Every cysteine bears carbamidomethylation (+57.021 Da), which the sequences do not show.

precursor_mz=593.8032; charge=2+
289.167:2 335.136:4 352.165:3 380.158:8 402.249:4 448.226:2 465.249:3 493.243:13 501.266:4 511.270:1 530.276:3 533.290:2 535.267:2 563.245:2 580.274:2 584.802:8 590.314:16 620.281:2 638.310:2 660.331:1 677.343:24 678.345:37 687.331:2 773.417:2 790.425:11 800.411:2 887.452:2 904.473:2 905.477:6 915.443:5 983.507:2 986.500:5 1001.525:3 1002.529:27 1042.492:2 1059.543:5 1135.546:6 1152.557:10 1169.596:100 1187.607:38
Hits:
- QGPNLSGMINR	99%
Elemental formula: C48H83N17O16S | Precursor error: -0.5 ppm | Backbone bonds with an ion: 8 of 10 | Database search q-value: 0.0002 | From protein: Cytochrome c (AM587_10014614, W2LXK5) | Position in protein: 36-46 | Protein's organism: Phytophthora nicotianae | Neutral mass: 1185.592 Da
Fragment annotation:
289.167 2 y2
335.136 4 none
352.165 3 none
380.158 8 b4-NH3
402.249 4 y3
448.226 2 none
465.249 3 none
493.243 13 b5-NH3
501.266 4 y9^2
511.270 1 none
530.276 3 none
533.290 2 y4
535.267 2 none
563.245 2 none
580.274 2 b6-NH3
584.802 8 parent-H2O^2
590.314 16 y5
620.281 2 none
638.310 2 none
660.331 1 none
677.343 24 y6
678.345 37 none
687.331 2 none
773.417 2 none
790.425 11 y7
800.411 2 none
887.452 2 y8-NH3
904.473 2 y8
905.477 6 none
915.443 5 none
983.507 2 y9-H2O
986.500 5 none
1001.525 3 y9
1002.529 27 none
1042.492 2 none
1059.543 5 none
1135.546 6 none
1152.557 10 none
1169.596 100 none
1187.607 38 none

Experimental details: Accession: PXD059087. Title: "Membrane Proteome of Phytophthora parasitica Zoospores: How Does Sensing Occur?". The sample was obtained from Phytophthora nicotianae. Recorded for this sample: material: zoospore flagella membrane fraction; time: zoospore stage; medium: V8 liquid medium, then 2% water agar for 7 days, zoospores released in water; extract: membrane-enriched (Mem-PER), SDS-PAGE gel band in-gel tryptic digest. Enzymatic digestion was performed using trypsin. MS instrument: timsTOF Pro.